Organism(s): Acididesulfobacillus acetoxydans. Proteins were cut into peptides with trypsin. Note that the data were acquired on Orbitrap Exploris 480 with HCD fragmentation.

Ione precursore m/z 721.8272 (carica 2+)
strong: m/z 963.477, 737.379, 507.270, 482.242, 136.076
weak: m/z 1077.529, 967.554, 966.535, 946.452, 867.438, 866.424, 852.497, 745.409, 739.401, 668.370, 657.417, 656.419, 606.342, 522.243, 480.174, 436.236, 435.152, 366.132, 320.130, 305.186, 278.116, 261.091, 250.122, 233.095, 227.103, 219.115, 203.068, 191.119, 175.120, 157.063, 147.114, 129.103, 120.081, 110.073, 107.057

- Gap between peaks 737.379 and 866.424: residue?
  Subtraction gives 129.045, which matches the residue mass of glutamate (E) (129.043).

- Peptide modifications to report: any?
  No, there is none to report.

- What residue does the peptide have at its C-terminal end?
  The residue is arginine (R).

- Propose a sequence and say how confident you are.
  SDYNPEMVANFR 0.99

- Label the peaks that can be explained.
  120.081,immonium F
136.076,immonium Y
175.120,y_1
203.068,b_2
227.103,int PE
233.095,int EM-CO
250.122,int YN-CO
261.091,int EM
278.116,int YN
366.132,b_3
436.236,y_3
480.174,b_4
482.242,y_8++
507.270,y_4
606.342,y_5
737.379,y_6
866.424,y_7
946.452,y_8-NH3
963.477,y_8
1077.529,y_9
Probable second peptide in the scan: AFEQNIATYVGTK, charge 2, m/z 721.37; its peaks: y_1 147.114, b_2 219.115, y_3 305.186, y_6 668.370, y_7 739.401, y_9 966.535